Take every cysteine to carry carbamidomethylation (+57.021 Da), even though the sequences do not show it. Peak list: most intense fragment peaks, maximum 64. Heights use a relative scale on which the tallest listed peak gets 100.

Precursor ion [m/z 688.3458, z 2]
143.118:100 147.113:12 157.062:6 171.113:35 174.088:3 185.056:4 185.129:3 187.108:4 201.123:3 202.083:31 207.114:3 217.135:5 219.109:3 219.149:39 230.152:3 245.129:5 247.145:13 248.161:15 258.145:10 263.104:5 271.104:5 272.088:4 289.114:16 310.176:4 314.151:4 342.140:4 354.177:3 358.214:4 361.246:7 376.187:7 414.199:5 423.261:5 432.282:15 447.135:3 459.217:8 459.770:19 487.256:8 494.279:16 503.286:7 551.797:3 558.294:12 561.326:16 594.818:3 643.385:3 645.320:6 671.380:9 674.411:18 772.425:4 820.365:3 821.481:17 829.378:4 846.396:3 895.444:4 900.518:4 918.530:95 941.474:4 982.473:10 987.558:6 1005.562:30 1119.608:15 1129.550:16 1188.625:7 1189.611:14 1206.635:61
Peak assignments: 147.11 is y1, 219.15 is a2, 247.15 is b2, 310.18 is y2, 423.26 is y3, 895.44 is y7, 982.47 is y8, 1129.55 is y9
Peptide: FVFSEDDILYK, 90%
Formula: C66H94N12O20 | Calculated mass: 1374.6707 Da | Matched intensity: 13% | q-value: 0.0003 | Observed mass: 1374.677 Da

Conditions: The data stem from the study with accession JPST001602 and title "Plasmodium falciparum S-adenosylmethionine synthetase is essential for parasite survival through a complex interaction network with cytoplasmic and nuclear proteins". Experimental condition: organism: Plasmodium falciparum; strain: NF54; extract: streptavidin pull-down of biotinylated proteins; method: nanoLC-MS/MS Orbitrap Exploris 480 DDA positive mode. Protein digestion was performed with trypsin. Precursor fragmentation: HCD.